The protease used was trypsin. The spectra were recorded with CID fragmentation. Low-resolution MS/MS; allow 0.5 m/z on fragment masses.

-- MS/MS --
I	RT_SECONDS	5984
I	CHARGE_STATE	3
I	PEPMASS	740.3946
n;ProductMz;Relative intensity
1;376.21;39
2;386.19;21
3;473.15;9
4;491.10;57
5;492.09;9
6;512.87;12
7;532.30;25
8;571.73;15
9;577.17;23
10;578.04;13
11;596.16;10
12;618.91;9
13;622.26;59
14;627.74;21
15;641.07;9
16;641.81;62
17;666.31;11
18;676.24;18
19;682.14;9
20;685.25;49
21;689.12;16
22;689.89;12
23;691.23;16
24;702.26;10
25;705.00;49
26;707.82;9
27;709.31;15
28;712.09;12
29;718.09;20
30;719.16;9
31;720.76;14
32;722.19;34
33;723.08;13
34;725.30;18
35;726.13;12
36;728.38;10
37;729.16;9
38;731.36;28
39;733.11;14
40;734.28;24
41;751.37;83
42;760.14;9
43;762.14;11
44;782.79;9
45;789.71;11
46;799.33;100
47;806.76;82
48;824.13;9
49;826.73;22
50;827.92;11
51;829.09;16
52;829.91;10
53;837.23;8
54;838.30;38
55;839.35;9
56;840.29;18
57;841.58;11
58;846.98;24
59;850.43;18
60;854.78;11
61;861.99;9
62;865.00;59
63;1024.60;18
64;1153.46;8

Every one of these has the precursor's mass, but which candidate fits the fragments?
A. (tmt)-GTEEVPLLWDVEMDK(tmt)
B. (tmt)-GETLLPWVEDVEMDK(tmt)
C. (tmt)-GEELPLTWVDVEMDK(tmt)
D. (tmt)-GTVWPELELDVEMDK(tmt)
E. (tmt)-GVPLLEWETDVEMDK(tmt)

Candidate E: (tmt)-GVPLLEWETDVEMDK(tmt). Matched fragment ions of the b and y series: 6 for A, 7 for B, 9 for C, 6 for D and 12 for E.

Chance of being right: 99%
Peak annotations: 376.21 -> y1; 386.19 -> b2; 491.10 -> y2; 492.09 -> y2 isotope; 512.87 -> b7 2+; 577.17 -> b8 2+; 618.91 -> b9-H2O 2+; 622.26 -> y3; 627.74 -> b9 2+; 685.25 -> b10 2+; 691.23 -> y9 2+; 751.37 -> y4; 799.33 -> b12 2+; 850.43 -> y5; 865.00 -> b13 2+; 1024.60 -> b7